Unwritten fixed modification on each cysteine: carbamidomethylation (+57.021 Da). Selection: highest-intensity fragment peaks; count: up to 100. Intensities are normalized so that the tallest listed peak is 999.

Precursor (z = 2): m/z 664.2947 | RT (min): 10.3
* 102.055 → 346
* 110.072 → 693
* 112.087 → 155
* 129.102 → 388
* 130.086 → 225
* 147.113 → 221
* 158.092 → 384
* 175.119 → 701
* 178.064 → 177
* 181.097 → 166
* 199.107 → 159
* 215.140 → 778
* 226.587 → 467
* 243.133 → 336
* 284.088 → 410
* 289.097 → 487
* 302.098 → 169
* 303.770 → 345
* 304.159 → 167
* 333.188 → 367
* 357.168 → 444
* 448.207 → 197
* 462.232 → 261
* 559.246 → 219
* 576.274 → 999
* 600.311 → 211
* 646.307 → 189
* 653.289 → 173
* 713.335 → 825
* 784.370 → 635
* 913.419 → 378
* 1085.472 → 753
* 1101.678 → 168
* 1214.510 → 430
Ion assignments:
- Imm-E, 102.055
- Imm-H, 110.072
- Imm-R-NH3, 112.087
- y(1)-NH3, 158.092
- y(1), 175.119
- a(2), 215.140
- b(2), 243.133
- EGD-H2O internal, 284.088
- EGD internal, 302.098
- y(3), 333.188
- y(6)++, 357.168
- y(8)-H2O++, 448.207
- y(4), 462.232
- y(5)-NH3, 559.246
- y(5), 576.274
- y(6), 713.335
- y(7), 784.370
- y(8), 913.419
- y(10), 1085.472
- y(11), 1214.510
Top hit: IEGDEAHNEASR [high]
Modifications: none
Elemental formula: C52H82N18O23
Monoisotopic mass: 1326.5800 Da
Mass error: -3.9 ppm
Intensity explained: 73%
Cleavages seen: 9 of 11
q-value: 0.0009
Organism: Drosophila melanogaster
Precursor neutral mass: 1326.575 Da
Residues whose order the peaks leave open: G3-D4, A10-S11

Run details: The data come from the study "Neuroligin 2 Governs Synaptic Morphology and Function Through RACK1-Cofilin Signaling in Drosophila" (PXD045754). This one is from Drosophila melanogaster. Sample details: extract: affinity pull-down. Protease for the digest: trypsin. Note that the data were acquired on Q Exactive with HCD fragmentation.